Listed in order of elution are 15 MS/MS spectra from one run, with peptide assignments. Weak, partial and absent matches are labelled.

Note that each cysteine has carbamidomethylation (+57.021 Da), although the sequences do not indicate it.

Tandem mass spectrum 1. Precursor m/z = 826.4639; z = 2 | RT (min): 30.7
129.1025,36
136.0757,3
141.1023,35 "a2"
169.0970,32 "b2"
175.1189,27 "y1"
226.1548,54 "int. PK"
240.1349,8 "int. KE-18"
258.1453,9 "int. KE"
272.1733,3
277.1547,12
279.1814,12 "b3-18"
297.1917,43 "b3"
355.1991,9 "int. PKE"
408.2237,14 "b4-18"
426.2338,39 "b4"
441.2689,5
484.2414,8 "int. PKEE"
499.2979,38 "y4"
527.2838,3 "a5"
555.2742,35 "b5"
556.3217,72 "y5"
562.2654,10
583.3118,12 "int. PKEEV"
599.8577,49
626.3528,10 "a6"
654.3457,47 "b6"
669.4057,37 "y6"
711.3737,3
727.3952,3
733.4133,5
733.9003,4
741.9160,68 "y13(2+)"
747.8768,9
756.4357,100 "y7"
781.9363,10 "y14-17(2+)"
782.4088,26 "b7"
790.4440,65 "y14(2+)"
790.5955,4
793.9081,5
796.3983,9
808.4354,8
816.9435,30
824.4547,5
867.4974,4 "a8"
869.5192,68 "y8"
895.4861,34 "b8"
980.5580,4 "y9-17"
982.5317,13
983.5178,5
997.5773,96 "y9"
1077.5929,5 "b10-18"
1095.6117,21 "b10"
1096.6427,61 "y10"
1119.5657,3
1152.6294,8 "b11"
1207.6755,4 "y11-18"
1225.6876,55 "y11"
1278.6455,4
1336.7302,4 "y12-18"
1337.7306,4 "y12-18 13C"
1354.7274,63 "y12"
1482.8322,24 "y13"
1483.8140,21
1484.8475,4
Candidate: APKEEVQLSLGPQVR via the M+1 peak
P(correct): 0.99
Alternatives: -
Cleavages seen: 12 of 14
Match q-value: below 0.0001
Observed mass: 1650.913 Da (M+1 peak)
Order taken from the database: P12-V14

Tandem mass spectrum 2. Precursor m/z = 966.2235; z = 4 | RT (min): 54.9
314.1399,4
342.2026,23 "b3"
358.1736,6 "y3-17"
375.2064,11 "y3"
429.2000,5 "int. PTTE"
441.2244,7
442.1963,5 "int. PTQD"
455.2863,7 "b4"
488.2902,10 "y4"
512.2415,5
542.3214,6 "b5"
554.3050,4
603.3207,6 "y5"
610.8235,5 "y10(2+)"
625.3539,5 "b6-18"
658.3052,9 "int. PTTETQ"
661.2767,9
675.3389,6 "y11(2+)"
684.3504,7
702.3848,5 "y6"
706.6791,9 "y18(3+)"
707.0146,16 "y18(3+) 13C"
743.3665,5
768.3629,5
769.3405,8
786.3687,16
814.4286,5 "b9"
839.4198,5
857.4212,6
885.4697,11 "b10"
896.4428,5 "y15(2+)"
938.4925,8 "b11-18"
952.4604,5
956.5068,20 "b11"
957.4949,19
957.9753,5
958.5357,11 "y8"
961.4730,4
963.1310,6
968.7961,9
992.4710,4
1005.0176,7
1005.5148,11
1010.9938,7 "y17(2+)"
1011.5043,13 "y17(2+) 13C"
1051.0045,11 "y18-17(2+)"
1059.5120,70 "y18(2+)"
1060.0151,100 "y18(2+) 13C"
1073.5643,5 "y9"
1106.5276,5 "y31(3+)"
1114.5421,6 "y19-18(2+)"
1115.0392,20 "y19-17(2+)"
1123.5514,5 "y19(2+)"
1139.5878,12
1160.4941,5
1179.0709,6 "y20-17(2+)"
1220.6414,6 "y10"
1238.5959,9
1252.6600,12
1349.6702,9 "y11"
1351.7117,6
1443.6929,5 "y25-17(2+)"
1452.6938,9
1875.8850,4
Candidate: LVELSTGGGAAPTTETQQPTQDNNVEFDQKVDIMPK via the M+3 peak
P(correct): 0.45
Alternatives: LVELSTGGGAAPTTETQ(+0.98)QPTQDNNVEFDQKVDIMPK via the M+2 peak (0.30); LVELSTGGGAAPTTETQQ(+0.98)PTQDNNVEFDQKVDIMPK via the M+2 peak (0.10); LVELSTGGGAAPTTETQQPTQDNN(+0.98)VEFDQKVDIMPK via the M+2 peak (0.05)
Either deamidation, or the instrument picked a heavier isotope.
Observed mass: 3860.865 Da (M+3 peak)

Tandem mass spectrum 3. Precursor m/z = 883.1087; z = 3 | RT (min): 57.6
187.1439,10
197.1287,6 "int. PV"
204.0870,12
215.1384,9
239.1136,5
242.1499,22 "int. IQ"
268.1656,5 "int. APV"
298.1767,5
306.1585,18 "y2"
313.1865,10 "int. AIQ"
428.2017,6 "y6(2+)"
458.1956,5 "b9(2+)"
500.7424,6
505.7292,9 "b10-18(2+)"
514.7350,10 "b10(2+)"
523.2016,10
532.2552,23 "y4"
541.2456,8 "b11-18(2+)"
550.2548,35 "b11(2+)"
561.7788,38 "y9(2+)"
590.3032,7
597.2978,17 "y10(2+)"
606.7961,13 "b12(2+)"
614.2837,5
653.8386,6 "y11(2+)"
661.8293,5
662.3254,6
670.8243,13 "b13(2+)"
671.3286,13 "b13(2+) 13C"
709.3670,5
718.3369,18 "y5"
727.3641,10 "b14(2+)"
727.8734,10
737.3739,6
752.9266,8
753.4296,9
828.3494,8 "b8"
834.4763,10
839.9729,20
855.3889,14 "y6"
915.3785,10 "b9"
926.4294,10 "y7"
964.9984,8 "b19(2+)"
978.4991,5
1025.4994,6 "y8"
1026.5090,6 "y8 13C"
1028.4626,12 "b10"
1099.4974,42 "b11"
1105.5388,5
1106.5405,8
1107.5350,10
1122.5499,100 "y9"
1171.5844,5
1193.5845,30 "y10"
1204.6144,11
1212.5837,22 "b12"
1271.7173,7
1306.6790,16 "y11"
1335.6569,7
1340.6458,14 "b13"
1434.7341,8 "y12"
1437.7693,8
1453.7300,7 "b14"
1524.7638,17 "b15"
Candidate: GDRPTGEDSIAIQLAPVAHWPEMR via the M+1 peak
P(correct): 0.99
Alternatives: -
Cleavages seen: 14 of 23
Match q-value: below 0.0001
Observed mass: 2646.304 Da (M+1 peak)
Order taken from the database: G1-D8, P21-E22, M23-R24

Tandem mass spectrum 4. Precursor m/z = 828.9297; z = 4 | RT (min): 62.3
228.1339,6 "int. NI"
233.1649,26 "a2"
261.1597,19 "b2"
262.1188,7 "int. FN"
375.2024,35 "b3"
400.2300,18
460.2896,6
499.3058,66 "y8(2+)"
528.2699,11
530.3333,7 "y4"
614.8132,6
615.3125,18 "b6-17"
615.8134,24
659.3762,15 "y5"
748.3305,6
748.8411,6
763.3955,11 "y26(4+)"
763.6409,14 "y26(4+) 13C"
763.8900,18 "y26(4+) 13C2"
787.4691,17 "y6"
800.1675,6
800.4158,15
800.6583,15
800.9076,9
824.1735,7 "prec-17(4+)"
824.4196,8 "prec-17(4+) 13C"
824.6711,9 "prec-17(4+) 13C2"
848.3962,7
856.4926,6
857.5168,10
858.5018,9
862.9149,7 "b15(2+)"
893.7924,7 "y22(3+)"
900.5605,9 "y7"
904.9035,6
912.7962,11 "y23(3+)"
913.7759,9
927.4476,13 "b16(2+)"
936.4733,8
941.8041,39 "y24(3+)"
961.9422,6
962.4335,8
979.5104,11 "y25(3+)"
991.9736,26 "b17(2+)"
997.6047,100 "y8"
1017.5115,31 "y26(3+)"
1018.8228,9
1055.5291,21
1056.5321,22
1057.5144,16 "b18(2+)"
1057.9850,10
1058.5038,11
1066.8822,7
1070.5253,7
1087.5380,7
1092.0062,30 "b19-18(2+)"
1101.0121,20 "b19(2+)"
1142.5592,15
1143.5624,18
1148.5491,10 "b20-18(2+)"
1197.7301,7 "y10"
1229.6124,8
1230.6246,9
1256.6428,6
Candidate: LFNISGHVNRPCTVEEEMSIPLKELIER via the M+2 peak
P(correct): 0.99
Alternatives: -
Cleavages seen: 15 of 27
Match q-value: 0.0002
Observed mass: 3311.690 Da (M+2 peak)
Order taken from the database: L1-F2, H7-E15, L25-R28

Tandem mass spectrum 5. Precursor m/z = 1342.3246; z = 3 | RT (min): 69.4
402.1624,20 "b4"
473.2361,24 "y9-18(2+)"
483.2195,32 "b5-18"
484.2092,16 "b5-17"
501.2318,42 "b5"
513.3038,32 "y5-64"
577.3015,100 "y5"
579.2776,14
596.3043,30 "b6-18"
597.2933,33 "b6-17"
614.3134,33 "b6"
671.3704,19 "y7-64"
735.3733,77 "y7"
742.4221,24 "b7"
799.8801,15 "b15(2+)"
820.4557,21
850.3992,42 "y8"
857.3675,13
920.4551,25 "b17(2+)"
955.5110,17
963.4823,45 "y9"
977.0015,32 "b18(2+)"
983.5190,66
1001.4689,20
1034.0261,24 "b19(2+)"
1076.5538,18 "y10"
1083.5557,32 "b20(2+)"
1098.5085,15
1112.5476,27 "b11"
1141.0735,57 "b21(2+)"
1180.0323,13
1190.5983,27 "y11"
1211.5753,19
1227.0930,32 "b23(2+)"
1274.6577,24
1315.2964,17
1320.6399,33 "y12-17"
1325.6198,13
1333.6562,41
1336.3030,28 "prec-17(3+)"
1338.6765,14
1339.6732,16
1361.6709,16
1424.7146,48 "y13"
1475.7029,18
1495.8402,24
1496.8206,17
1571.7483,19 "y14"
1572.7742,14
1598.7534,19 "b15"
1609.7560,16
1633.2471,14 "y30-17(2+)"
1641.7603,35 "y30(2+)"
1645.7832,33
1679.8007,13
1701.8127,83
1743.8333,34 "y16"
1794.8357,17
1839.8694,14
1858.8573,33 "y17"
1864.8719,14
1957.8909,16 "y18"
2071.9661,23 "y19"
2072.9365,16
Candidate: TENGVLKPGTDKENDQLLNVDGDFSFNLLDGTPM(+15.99)SVK via the M+1 peak
P(correct): 0.98
Alternatives: -
Cleavages seen: 19 of 36
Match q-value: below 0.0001
Observed mass: 4023.952 Da (M+1 peak)
Order taken from the database: T1-G4, P8-D11, K12-D15, Q16-L17, G22-D23, S25-F26, G31-T32, P33-K37

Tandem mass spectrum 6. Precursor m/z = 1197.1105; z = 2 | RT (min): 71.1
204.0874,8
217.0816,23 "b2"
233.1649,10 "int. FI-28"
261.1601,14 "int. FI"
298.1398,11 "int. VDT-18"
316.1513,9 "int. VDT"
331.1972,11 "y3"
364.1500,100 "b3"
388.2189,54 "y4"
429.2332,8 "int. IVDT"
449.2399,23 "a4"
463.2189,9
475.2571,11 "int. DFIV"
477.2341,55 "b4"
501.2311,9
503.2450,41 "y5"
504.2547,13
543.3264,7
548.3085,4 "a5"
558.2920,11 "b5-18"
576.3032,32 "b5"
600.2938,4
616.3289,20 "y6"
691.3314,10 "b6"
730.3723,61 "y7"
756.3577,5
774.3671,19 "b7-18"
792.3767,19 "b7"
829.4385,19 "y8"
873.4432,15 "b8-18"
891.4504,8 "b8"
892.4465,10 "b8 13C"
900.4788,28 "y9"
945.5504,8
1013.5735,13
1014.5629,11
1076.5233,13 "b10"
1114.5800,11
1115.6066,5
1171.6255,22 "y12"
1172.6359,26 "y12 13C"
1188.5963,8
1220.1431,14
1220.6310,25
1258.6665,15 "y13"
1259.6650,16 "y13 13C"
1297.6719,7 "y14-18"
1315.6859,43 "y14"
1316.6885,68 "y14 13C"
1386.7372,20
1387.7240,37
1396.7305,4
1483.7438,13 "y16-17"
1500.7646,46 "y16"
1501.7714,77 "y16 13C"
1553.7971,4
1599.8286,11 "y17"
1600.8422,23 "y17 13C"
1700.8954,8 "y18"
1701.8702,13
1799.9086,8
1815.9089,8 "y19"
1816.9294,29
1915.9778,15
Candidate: TDFIVDTVNAGSGTLAVNIDGPSK via the M+2 peak
P(correct): 0.99
Alternatives: -
Cleavages seen: 17 of 23
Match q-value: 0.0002
Observed mass: 2392.206 Da (M+2 peak)
Order taken from the database: T1-D2, N9-A10, G13-L15, P22-K24

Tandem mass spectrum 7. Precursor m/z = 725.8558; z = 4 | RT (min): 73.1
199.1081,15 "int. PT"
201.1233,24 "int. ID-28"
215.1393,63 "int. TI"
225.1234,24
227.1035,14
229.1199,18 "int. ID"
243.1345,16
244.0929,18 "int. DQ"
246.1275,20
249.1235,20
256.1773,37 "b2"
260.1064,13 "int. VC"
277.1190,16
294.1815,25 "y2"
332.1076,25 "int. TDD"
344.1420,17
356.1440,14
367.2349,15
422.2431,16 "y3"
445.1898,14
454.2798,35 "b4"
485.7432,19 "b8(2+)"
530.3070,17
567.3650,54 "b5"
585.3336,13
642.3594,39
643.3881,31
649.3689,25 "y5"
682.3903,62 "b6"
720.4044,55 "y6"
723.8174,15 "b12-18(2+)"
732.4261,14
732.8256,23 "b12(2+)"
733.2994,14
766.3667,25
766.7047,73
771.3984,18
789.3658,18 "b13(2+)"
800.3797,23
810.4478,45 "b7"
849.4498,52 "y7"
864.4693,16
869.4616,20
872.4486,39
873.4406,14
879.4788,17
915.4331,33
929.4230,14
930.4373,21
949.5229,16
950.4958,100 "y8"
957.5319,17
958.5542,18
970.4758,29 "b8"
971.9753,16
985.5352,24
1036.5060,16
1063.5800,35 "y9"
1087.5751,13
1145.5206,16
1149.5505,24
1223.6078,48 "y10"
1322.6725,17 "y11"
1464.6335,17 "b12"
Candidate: RVPTIDQCYTDDIVCITEANLQFK via the M+1 peak
P(correct): 0.99
Alternatives: -
Cleavages seen: 16 of 23
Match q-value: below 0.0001
Observed mass: 2899.394 Da (M+1 peak)
Order taken from the database: R1-V2, P3-T4, Y9-D12, N20-L21, F23-K24

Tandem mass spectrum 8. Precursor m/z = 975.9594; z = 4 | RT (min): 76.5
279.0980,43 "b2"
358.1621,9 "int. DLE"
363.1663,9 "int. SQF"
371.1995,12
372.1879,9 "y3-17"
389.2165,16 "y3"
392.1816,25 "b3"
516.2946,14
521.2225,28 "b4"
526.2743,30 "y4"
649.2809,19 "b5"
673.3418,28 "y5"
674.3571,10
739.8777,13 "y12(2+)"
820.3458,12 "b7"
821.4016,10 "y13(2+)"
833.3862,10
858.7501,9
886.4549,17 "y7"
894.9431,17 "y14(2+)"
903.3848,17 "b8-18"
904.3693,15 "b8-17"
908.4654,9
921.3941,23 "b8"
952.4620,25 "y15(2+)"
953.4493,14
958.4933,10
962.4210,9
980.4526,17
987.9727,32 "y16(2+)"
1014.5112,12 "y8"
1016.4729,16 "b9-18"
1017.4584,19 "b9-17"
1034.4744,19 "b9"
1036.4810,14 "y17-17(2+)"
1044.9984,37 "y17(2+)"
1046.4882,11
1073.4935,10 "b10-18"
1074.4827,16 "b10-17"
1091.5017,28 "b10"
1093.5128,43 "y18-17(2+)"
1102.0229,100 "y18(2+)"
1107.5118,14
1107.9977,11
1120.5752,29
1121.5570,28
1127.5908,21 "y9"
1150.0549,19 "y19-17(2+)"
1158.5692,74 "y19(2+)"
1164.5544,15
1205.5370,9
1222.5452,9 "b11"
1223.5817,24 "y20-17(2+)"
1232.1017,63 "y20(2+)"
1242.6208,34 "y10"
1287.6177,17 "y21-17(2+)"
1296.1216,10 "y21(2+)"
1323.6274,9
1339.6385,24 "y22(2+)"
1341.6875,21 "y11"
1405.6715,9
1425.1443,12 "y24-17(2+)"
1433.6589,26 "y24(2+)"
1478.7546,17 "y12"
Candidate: YDLEQGNTIGMSQFLNNADFYHVDLQNVFHQNK via the M+1 peak
P(correct): 0.99
Alternatives: -
Cleavages seen: 27 of 32
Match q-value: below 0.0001
Observed mass: 3899.808 Da (M+1 peak)
Order taken from the database: Y1-D2, G6-N7, N27-V28, Q31-K33

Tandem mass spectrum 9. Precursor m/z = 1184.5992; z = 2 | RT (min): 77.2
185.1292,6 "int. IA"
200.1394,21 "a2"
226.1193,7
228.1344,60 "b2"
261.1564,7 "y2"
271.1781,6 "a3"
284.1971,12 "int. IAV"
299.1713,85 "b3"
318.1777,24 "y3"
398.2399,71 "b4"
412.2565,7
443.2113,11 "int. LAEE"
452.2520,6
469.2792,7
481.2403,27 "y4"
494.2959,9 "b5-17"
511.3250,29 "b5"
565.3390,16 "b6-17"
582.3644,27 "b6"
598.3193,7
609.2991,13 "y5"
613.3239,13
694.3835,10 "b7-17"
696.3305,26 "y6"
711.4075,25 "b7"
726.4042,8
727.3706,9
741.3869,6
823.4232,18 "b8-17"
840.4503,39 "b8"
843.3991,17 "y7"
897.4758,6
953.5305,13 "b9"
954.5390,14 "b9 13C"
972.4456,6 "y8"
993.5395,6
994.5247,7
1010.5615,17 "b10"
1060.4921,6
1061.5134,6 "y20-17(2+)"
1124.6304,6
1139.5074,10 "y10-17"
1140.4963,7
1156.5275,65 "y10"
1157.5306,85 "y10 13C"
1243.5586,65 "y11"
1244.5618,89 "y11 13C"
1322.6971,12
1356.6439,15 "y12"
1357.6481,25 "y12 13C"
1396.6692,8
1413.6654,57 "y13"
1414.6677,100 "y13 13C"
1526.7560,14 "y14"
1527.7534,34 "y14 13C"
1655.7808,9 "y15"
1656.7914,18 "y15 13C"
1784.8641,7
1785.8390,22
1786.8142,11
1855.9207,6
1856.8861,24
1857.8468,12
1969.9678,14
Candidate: NIAVLAEEIGLSPSEFSQYGNK via the M+2 peak
P(correct): 0.99
Alternatives: -
Cleavages seen: 18 of 21
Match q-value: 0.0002
Observed mass: 2367.184 Da (M+2 peak)
Order taken from the database: N1-I2, P13-S14, N21-K22

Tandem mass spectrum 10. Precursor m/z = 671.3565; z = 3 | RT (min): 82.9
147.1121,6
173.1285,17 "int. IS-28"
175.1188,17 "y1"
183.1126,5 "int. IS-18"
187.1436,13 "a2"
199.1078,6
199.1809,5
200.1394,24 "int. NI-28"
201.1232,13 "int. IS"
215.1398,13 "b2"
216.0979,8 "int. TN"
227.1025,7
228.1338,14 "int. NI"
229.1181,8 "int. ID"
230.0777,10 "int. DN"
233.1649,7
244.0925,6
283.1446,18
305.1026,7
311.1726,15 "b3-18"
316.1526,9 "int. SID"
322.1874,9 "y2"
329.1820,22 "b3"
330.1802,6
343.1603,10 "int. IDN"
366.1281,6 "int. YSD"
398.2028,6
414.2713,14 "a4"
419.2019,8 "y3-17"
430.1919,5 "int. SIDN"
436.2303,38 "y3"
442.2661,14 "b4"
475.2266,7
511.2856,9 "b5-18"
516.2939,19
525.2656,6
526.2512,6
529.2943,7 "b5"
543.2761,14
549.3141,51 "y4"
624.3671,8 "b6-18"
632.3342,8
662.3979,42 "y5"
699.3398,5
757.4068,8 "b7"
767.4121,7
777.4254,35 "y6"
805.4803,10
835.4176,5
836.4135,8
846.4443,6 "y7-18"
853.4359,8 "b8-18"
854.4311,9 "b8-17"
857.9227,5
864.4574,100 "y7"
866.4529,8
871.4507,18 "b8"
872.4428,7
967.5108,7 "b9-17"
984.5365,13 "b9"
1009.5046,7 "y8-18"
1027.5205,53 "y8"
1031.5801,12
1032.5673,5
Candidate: LTNISIDNLYSDLINFR via the M+1 peak
P(correct): 0.99
Alternatives: -
Cleavages seen: 14 of 16
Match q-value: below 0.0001
Observed mass: 2011.048 Da (M+1 peak)
Order taken from the database: L1-T2, I6-D7

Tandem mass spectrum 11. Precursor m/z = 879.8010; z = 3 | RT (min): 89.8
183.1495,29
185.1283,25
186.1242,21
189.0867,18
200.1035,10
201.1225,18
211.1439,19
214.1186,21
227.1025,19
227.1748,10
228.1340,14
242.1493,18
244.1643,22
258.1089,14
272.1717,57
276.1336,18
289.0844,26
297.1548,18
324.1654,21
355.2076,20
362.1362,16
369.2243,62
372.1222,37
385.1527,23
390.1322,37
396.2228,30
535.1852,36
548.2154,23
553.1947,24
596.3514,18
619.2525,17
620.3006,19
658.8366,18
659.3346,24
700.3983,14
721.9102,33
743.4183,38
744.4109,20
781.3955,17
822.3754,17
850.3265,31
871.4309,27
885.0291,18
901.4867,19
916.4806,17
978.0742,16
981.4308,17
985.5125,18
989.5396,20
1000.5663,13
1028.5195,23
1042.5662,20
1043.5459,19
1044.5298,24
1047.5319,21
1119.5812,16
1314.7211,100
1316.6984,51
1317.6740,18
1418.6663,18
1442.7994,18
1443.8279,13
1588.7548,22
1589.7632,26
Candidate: unidentified
Observed mass: 2636.381 Da

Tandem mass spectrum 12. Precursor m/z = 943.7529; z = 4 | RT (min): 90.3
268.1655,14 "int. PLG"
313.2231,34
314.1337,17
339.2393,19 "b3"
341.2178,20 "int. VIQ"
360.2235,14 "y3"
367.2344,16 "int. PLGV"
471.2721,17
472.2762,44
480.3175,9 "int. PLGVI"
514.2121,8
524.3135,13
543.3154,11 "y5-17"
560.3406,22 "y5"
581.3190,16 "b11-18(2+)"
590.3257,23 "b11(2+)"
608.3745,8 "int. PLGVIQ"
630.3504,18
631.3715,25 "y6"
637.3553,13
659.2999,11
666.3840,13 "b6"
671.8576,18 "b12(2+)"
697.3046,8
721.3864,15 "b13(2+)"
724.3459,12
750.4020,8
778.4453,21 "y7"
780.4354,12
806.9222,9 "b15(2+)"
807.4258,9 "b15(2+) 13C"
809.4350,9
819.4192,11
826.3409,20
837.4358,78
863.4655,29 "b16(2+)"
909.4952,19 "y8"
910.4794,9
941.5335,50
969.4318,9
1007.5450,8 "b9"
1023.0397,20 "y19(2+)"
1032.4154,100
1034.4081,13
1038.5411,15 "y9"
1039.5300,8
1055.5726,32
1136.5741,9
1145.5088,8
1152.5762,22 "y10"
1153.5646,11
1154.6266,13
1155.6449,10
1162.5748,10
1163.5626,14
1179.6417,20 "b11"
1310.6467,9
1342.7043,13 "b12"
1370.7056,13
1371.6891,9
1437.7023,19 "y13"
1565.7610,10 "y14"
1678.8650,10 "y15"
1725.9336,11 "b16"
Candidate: KPLPTEPPFTAYVGNLPLGVIQGDINEMFASLNVK via the M+2 peak
P(correct): 0.99
Alternatives: -
Cleavages seen: 18 of 34
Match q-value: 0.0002
Observed mass: 3770.982 Da (M+2 peak)
Order taken from the database: K1-L3, P4-E6, P7-F9, T10-A11, G14-N15, P17-V20, G23-I25, S31-L32, N33-K35

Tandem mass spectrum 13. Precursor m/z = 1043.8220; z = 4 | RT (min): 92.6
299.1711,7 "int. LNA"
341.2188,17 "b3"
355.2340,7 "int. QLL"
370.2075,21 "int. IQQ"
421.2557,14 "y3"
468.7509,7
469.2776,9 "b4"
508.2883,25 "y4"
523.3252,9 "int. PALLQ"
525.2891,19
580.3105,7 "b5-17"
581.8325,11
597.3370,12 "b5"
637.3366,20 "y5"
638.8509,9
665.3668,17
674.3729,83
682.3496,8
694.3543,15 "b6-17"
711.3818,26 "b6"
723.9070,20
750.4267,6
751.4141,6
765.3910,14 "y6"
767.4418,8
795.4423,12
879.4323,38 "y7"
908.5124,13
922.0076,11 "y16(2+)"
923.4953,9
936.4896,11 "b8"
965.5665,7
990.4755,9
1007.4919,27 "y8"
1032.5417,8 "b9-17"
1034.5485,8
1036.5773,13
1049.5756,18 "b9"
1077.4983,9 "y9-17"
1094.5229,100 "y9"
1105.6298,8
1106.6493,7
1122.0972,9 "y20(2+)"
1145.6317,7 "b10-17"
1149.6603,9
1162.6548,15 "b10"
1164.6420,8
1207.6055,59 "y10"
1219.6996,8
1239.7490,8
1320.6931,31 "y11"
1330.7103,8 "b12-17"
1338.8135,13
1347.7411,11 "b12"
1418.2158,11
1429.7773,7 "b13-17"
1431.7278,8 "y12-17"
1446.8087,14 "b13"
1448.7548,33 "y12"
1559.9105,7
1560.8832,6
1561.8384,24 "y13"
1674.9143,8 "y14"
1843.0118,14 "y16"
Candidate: QVIQQNPQLLNAVLQQIGQTNPALLQLISQNQESFVR via the M+1 peak
P(correct): 0.98
Alternatives: -
Cleavages seen: 23 of 36
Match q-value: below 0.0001
Observed mass: 4171.259 Da (M+1 peak)
Order taken from the database: Q1-I3, P7-Q8, N11-A12, L14-I17, G18-N21, P22-A23, F35-R37

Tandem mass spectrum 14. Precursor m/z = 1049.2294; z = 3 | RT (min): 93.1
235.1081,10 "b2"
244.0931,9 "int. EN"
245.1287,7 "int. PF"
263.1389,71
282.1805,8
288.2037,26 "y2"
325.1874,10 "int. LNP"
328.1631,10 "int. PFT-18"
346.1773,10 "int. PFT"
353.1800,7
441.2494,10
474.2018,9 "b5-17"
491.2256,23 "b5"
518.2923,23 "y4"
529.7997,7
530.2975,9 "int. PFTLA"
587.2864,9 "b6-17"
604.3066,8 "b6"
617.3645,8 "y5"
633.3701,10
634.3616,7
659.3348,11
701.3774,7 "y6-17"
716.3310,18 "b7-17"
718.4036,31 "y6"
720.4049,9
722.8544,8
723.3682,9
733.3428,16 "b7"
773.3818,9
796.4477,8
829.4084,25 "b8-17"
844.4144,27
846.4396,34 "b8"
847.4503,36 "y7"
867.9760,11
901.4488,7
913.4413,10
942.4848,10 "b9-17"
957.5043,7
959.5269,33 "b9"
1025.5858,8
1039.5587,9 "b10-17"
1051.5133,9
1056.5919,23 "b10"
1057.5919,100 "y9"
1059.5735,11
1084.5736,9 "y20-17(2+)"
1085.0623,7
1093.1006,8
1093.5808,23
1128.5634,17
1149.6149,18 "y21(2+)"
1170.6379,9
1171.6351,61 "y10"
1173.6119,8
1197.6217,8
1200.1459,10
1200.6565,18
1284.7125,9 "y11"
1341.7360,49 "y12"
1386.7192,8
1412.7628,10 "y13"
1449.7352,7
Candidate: AYANALEIIPFTLAENAGLNPIQ(+0.98)TVTELR via the M+2 peak
P(correct): 0.90
Alternatives: -
Cleavages seen: 17 of 28
Observed mass: 3144.666 Da (M+2 peak)
Order taken from the database: A1-Y2, A3-A5, F11-N16, P21-I22, T26-E27, L28-R29

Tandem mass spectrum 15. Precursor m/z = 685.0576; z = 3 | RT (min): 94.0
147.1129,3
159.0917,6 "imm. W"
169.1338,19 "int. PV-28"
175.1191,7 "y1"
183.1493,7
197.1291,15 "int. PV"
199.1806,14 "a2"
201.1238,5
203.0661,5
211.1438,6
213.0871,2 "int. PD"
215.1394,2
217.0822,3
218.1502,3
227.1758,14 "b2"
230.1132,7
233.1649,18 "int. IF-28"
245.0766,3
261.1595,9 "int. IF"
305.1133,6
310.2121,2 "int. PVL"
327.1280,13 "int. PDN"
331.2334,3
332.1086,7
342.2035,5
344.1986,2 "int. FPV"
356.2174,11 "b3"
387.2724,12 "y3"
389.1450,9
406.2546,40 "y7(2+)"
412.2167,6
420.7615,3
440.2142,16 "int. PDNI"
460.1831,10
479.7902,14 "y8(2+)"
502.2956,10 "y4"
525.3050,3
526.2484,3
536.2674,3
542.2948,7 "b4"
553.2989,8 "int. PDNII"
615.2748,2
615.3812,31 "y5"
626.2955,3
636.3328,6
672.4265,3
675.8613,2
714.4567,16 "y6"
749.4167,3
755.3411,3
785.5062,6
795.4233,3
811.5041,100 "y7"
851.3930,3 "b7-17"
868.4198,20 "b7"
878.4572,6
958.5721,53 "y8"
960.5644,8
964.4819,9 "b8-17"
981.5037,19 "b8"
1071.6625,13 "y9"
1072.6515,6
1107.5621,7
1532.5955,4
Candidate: LLEWPDNIIFPVLDVIR via the M+1 peak
P(correct): 0.99
Alternatives: -
Cleavages seen: 12 of 16
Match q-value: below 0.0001
Observed mass: 2052.151 Da (M+1 peak)
Order taken from the database: P5-N7, V15-I16

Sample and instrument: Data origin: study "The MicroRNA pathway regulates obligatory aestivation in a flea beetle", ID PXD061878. This one is from Psylliodes chrysocephalus. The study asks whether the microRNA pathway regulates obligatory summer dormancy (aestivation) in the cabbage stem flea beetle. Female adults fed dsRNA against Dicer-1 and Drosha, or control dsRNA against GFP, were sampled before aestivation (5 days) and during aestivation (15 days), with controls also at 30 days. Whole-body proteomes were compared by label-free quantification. Sample details: material: whole body, adult females (pool of 4). The enzyme used for digestion was trypsin. Recorded with HCD fragmentation (instrument: Q Exactive).